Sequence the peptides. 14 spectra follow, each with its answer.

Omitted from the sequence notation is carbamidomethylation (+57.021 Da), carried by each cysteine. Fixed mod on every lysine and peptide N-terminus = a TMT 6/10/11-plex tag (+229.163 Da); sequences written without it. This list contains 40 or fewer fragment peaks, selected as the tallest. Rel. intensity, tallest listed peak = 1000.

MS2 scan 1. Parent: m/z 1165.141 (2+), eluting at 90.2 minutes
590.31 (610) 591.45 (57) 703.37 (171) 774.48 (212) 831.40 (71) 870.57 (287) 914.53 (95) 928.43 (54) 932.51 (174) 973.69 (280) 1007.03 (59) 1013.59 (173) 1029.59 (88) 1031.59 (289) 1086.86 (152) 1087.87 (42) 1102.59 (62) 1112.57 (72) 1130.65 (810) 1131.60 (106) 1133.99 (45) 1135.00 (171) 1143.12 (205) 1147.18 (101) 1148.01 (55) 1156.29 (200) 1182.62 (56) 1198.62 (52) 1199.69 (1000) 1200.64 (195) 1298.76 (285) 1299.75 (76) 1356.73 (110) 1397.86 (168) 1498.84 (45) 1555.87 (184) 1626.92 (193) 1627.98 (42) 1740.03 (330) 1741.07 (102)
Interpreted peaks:
973.69 y6
1102.59 y7 +E
1199.69 y8 +P
1298.76 y9 +V
1397.86 y10 +V
1498.84 y11 +T
1555.87 y12 +G
1626.92 y13 +A
1740.03 y14 +I
870.57 y14^2
1007.03 y17^2 +TGD
590.31 b4
703.37 b5 +I
774.48 b6 +A
831.40 b7 +G
932.51 b8 +T
1031.59 b9 +V
1130.65 b10 +V
1356.73 b12 +PE
1029.59 b16^2
1182.62 y8-NH3
914.53 b8-H2O
1013.59 b9-H2O
1112.57 b10-H2O
1156.29 prec-H2O^2
591.45 b4+i
1131.60 b10+i
1200.64 y8+i
1299.75 y9+i
1627.98 y13+i
1741.07 y14+i
Proposed peptide: STGDIAGTVVPETNKEPR (secure, 99%)

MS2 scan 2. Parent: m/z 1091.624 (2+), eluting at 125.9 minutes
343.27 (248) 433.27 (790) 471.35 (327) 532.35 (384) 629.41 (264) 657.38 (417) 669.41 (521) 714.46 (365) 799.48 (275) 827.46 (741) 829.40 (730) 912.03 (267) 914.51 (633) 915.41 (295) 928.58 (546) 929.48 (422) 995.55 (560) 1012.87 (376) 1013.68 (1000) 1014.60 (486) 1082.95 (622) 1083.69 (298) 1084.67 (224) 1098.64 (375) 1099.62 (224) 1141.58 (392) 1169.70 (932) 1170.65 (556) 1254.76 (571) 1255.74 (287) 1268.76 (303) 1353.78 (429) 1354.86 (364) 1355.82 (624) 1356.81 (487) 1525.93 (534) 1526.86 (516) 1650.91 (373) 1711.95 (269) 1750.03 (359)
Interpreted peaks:
433.27 y2 +GK
532.35 y3 +V
669.41 y4 +H
829.40 y5 +C
928.58 y6 +V
1098.64 y8 +GI
1169.70 y9 +A
1268.76 y10 +V
1355.82 y11 +S
1525.93 y13 +GL
1711.95 y15 +GE
343.27 b1 +L
471.35 b2 +Q
657.38 b4 +GE
714.46 b5 +G
827.46 b6 +L
914.51 b7 +S
1013.68 b8 +V
1084.67 b9 +A
1141.58 b10 +G
1254.76 b11 +I
1353.78 b12 +V
1650.91 b14 +CH
1750.03 b15 +V
995.55 b8-H2O
629.41 a4
799.48 a6
1082.95 prec-H2O^2
915.41 b7+i
1014.60 b8+i
1099.62 y8+i
1170.65 y9+i
1255.74 b11+i
1354.86 b12+i
1356.81 y11+i
1526.86 y13+i
Proposed peptide: LQGEGLSVAGIVCHVGK (secure, 99%)

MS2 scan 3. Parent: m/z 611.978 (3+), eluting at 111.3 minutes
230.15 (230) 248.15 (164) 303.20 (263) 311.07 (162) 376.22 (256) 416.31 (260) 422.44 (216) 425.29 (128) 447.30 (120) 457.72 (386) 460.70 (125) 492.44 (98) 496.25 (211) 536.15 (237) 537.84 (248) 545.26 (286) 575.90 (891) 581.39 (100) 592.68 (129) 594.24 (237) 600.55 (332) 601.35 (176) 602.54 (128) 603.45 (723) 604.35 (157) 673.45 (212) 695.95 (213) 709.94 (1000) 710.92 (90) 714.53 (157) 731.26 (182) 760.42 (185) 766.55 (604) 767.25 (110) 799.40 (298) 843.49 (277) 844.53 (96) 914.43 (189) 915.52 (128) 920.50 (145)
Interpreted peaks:
303.20 y2 +QR
416.31 y3 +L
545.26 y4 +E
673.45 y5 +Q
760.42 y6 +S
920.50 y7 +C
460.70 y7^2
496.25 y8^2 +A
714.53 b4
843.49 b5 +E
914.43 b6 +A
457.72 b6^2
537.84 b7^2 +C
581.39 b8^2 +S
709.94 b10^2 +QE
766.55 b11^2 +L
844.53 b5+i
915.52 b6+i
Proposed peptide: ELELEACSQELQR (secure, 99%)

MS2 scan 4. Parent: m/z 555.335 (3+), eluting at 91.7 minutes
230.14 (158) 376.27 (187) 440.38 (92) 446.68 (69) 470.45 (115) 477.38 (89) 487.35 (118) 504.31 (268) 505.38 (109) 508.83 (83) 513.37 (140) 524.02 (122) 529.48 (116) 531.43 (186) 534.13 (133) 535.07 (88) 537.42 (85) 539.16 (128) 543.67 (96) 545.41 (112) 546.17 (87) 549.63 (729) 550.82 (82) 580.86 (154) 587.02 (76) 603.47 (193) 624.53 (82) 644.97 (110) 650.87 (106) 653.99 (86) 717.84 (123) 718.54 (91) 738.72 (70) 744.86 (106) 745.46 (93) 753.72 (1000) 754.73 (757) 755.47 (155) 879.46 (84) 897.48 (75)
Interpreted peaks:
376.27 y1 +K
504.31 y2 +Q
603.47 y3 +V
531.43 b8^2
580.86 b9^2 +V
644.97 b10^2 +Q
487.35 y2-NH3
513.37 b3-NH3
897.48 b7-NH3
549.63 prec-H2O^3
505.38 y2+i
Proposed peptide: GSRPLSSFVQK (probable, 90%)

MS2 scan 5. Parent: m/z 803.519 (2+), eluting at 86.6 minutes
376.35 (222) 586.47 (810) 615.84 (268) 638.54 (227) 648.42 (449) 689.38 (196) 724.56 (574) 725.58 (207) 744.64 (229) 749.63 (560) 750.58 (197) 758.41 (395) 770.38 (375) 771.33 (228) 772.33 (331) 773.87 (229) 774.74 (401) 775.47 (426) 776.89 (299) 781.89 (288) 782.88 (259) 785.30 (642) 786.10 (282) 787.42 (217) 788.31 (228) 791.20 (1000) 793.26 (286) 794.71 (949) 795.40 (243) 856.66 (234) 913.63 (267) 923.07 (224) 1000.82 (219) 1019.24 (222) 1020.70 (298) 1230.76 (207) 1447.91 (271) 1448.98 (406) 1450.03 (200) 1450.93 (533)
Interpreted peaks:
376.35 y1 +K
586.47 y3 +PI
1000.82 y5 +GK
638.54 y7^2 +FQ
1020.70 b5
1230.76 b7 +PI
615.84 b7^2
794.71 prec-H2O^2
795.40 prec-NH3^2
Proposed peptide: TFQGKPIK (probable, 95%)

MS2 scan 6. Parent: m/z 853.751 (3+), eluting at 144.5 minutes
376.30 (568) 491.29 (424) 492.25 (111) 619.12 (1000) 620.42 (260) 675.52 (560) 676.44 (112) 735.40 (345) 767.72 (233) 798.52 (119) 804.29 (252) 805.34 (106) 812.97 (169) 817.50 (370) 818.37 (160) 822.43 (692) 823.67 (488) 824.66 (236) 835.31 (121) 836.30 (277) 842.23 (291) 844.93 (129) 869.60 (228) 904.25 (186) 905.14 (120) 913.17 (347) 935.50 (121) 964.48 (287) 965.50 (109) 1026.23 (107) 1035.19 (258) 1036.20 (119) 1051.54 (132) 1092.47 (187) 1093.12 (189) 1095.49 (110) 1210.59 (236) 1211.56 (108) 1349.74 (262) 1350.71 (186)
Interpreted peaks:
376.30 y1 +K
491.29 y2 +D
620.42 y3 +E
735.40 y4 +D
822.43 y5 +S
935.50 y6 +L
1095.49 y7 +C
1210.59 y8 +D
798.52 y12^2
817.50 b5
964.48 b6 +F
1051.54 b7 +S
619.12 b9^2 +NA
1349.74 b10 +I
675.52 b10^2
812.97 b12^2 +DC
869.60 b13^2 +L
913.17 b14^2 +S
1035.19 b16^2 +DE
1092.47 b17^2 +D
904.25 b14-H2O^2
1026.23 b16-H2O^2
492.25 y2+i
818.37 b5+i
965.50 b6+i
1211.56 y8+i
1350.71 b10+i
Proposed peptide: MVEEVFSNAIDCLSDEDK (secure, 99%)

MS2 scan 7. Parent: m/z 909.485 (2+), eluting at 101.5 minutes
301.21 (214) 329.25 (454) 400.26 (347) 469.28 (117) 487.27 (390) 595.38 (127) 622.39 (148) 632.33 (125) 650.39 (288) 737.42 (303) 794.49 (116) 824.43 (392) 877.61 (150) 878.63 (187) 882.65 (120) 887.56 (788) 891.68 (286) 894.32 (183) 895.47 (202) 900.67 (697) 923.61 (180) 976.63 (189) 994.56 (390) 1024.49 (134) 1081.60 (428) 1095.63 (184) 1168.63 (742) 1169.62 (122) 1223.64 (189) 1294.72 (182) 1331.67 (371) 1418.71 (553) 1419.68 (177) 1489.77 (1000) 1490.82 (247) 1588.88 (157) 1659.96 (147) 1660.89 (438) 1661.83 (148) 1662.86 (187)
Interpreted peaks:
595.38 y5
824.43 y7 +TQ
923.61 y8 +V
1024.49 y9 +T
1081.60 y10 +G
1168.63 y11 +S
1331.67 y12 +Y
1418.71 y13 +S
1489.77 y14 +A
329.25 b1 +V
400.26 b2 +A
487.27 b3 +S
650.39 b4 +Y
737.42 b5 +S
794.49 b6 +G
895.47 b7 +T
994.56 b8 +V
1095.63 b9 +T
1223.64 b10 +Q
1294.72 b11 +A
469.28 b3-H2O
632.33 b4-H2O
877.61 b7-H2O
976.63 b8-H2O
301.21 a1
622.39 a4
900.67 prec-H2O^2
1169.62 y11+i
1419.68 y13+i
1490.82 y14+i
Proposed peptide: VASYSGTVTQATFTR (secure, 99%)

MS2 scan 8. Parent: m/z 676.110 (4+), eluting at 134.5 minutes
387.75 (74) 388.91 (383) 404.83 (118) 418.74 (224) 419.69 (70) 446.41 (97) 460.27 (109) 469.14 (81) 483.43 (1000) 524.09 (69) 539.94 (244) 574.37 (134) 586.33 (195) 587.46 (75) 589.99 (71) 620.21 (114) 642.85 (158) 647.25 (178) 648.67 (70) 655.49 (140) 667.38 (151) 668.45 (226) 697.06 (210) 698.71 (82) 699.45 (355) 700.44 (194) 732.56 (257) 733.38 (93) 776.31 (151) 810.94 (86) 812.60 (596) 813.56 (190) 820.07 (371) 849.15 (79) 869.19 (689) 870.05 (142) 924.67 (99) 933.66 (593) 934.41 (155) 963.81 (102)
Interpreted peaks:
388.91 y4^2
446.41 y5^2 +D
697.06 y9^2
732.56 y10^2 +A
812.60 y11^2 +C
869.19 y12^2 +L
933.66 y13^2 +E
668.45 y14^3 +H
586.33 b3 +ELN
699.45 b4 +L
418.74 b5^2 +H
483.43 b6^2 +E
539.94 b7^2 +L
655.49 b9^2 +CA
963.81 b14^2
810.94 b16^3 +FK
587.46 b3+i
700.44 b4+i
Proposed peptide: ELNLHELCAVCLEDFKPR (secure, 99%)

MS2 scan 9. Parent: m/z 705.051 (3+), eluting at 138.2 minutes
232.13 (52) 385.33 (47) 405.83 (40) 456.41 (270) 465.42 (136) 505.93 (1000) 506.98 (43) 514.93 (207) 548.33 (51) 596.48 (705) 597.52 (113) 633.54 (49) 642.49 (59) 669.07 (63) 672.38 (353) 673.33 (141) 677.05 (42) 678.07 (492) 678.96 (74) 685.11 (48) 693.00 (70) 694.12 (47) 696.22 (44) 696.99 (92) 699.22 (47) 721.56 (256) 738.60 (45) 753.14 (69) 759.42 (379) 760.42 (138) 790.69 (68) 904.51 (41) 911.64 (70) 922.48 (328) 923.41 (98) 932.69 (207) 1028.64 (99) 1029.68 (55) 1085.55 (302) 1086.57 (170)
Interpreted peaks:
232.13 y2 +GR
672.38 y6
759.42 y7 +S
922.48 y8 +Y
1085.55 y9 +Y
465.42 b7^2
1028.64 b8 +V
514.93 b8^2
596.48 b9^2 +Y
678.07 b10^2 +Y
721.56 b11^2 +S
904.51 y8-H2O
911.64 b7-H2O
505.93 b8-H2O^2
669.07 b10-H2O^2
932.69 b15-H2O^2
699.22 prec-H2O^3
673.33 y6+i
760.42 y7+i
923.41 y8+i
1029.68 b8+i
1086.57 y9+i
Proposed peptide: SPLSTLTVYYSPETIGR (probable, 90%)

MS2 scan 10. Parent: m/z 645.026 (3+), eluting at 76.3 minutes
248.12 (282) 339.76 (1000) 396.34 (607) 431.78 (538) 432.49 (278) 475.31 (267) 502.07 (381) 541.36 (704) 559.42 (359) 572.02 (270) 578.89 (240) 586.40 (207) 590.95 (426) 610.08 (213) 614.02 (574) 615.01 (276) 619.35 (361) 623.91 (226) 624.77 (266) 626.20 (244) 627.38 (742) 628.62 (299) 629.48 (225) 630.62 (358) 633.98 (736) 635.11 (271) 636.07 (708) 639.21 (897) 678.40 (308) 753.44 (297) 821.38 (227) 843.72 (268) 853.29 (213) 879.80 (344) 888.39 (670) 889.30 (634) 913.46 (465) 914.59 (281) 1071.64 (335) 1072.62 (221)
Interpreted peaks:
559.42 y5
753.44 y7 +GH
913.46 y8 +C
1071.64 y10 +SA
572.02 y11^2 +A
541.36 b3 +TPI
678.40 b4 +H
339.76 b4^2
396.34 b5^2 +L
431.78 b6^2 +A
475.31 b7^2 +S
590.95 b9^2 +AC
619.35 b10^2 +G
879.80 b15^2
639.21 prec-H2O^3
914.59 y8+i
1072.62 y10+i
Proposed peptide: TPIHLASACGHTAVLR (secure, 99%)

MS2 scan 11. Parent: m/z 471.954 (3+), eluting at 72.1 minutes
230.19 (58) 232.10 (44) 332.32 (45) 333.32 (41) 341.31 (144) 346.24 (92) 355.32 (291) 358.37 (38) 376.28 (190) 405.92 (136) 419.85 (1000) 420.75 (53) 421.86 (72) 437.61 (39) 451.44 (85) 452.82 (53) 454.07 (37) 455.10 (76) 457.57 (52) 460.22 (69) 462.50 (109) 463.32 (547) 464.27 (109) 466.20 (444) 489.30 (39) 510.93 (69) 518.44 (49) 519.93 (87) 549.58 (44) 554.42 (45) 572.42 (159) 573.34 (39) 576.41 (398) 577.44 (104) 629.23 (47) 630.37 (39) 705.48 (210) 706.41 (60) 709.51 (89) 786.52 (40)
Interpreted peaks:
376.28 y1 +K
463.32 y2 +S
576.41 y3 +L
705.48 y4 +E
421.86 y5^2 +H
572.42 b3 +QLT
709.51 b4 +H
355.32 b4^2
419.85 b5^2 +E
554.42 b3-H2O
346.24 b4-H2O^2
519.93 b7^2 or y7-H2O^2
466.20 prec-H2O^3
464.27 y2+i
573.34 b3+i
577.44 y3+i
706.41 y4+i
Proposed peptide: QLTHELSK (secure, 99%)

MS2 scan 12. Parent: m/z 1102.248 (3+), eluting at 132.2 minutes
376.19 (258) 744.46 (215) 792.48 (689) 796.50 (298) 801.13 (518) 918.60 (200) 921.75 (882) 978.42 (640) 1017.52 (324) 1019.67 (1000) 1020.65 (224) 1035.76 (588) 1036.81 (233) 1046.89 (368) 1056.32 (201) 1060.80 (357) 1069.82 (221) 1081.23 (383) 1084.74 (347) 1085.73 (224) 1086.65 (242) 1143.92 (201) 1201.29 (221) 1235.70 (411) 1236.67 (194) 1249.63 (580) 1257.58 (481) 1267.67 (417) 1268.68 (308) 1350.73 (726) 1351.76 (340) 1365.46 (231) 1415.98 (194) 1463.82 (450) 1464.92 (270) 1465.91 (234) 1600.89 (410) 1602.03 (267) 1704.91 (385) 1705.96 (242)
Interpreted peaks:
376.19 y1 +K
792.48 y5
1019.67 y7 +NL
1235.70 y9 +SE
1350.73 y10 +D
1463.82 y11 +I
1600.89 y12 +H
801.13 y12^2
744.46 b5
918.60 b7 +SS
1017.52 b8 +V
1267.67 b10 +SY
1704.91 b14
921.75 b15^2 +H
978.42 b16^2 +I
1035.76 b17^2 +D
1143.92 b19^2 +SE
1257.58 b21^2 +NL
1415.98 b24^2 +SET
1086.65 b9-H2O
1249.63 b10-H2O
796.50 b13^2 or y19^3
1365.46 b23^2 or y23-H2O^2
1020.65 y7+i
1236.67 y9+i
1268.68 b10+i
1351.76 y10+i
1464.92 y11+i
1602.03 y12+i
1705.96 b14+i
Proposed peptide: SQLGESSVSYPNIIHIDSENLSETVK (secure, 99%)

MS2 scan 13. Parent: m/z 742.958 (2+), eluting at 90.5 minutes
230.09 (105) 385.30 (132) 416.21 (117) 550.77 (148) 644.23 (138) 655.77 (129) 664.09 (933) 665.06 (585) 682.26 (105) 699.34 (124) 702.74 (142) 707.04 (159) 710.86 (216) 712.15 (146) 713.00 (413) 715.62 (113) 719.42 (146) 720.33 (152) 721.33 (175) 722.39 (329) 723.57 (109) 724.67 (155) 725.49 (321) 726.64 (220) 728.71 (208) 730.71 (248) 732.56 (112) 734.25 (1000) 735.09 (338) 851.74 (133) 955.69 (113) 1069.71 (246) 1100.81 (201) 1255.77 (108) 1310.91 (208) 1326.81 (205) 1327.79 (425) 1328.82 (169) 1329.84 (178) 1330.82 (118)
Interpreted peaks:
385.30 y3 +PIR
955.69 y6 +NVK
1069.71 y7 +N
416.21 b1 +W
644.23 b3 +NN
1100.81 b5 +VK
1310.91 b7 +PI
725.49 b4-H2O or y4-NH3
734.25 prec-H2O^2
Proposed peptide: WNNVKPIR (probable, 95%)

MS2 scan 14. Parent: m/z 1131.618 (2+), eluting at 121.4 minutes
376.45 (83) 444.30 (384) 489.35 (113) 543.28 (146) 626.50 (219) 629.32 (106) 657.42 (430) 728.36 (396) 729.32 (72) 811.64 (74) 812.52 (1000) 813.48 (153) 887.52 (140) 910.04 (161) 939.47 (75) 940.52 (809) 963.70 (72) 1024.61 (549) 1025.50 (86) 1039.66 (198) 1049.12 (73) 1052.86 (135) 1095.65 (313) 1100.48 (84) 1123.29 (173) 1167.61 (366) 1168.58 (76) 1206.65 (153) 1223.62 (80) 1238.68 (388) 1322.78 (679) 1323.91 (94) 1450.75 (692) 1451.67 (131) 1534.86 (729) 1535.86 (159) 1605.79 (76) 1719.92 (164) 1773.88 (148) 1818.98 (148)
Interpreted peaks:
376.45 y1 +K
489.35 y2 +L
626.50 y3 +H
812.52 y4 +W
1024.61 y6 +PD
1095.65 y7 +A
1223.62 y8 +Q
1322.78 y9 +V
1534.86 y11 +PD
1605.79 y12 +A
1719.92 y13 +N
1818.98 y14 +V
910.04 y14^2
444.30 b2 +VD
543.28 b3 +V
657.42 b4 +N
728.36 b5 +A
940.52 b7 +PD
1039.66 b8 +V
1167.61 b9 +Q
1238.68 b10 +A
1450.75 b12 +PD
1773.88 b14 +WH
887.52 b14^2
1206.65 y8-NH3
629.32 a4
729.32 b5+i
813.48 y4+i
1025.50 y6+i
1168.58 b9+i
1323.91 y9+i
1451.67 b12+i
1535.86 y11+i
Proposed peptide: VDVNAPDVQAPDWHLK (secure, 99%)

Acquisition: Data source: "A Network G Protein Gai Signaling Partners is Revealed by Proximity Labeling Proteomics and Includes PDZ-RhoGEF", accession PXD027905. Sample: Homo sapiens. Reduction with DTT, chloroacetamide alkylation, trypsin digestion, C18 desalting, TMT10plex labeling, pooled, high-pH reversed-phase fractionation into 8 fractions; nano-LC C18 50 cm, Orbitrap Fusion, multinotch SPS-MS3 quantitation. The digestion used trypsin. The peptide ions were fragmented by CID; the mass spectrometer was Orbitrap Fusion. Low-resolution MS/MS; allow 0.5 m/z on fragment masses.